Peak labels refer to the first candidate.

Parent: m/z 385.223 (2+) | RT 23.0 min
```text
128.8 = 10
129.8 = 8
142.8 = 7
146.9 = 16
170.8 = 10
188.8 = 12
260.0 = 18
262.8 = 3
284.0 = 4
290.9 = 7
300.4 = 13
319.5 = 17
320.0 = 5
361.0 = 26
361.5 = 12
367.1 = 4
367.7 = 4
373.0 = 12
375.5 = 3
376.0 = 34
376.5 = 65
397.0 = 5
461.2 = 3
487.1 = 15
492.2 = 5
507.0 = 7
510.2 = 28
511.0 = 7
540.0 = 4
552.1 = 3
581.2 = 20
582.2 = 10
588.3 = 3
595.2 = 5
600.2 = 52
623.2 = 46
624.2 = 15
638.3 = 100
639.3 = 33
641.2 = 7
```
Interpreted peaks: 146.9 = y1 +K | 373.0 = y3 +LI | 510.2 = y4 +H | 581.2 = y5 +A | 638.3 = y6 +G | 319.5 = y6^2 | 188.8 = b2 +MG | 397.0 = b4 +AH | 623.2 = b6 +LI | 170.8 = b2-H2O | 595.2 = a6 | 260.0 = b3 or y2 | 376.5 = precursor-H2O^2 | 511.0 = y4 13C | 582.2 = y5 13C | 624.2 = b6 13C | 639.3 = y6 13C
Peptide matches:
  MGAHLIK, 99%
PTMs: none; Molecular formula: C34H60N10O8S; Neutral mass: 768.431 Da; Order not shown by the fragments: none

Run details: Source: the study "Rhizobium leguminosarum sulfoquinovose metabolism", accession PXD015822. The biological material was derived from Rhizobium cf. leguminosarum. The study examines how Rhizobium leguminosarum metabolises sulfoquinovose by comparing whole-cell proteomes of cultures grown with and without sulfoquinovose. Five biological replicates per growth condition were analysed by label-free quantification. Recorded for this sample: material: whole cell lysate; treatment: sulfoquinovose. Digestion was done with trypsin. Run on LTQ Orbitrap Elite, fragmented with CID. Fragment tolerance: 0.5 m/z.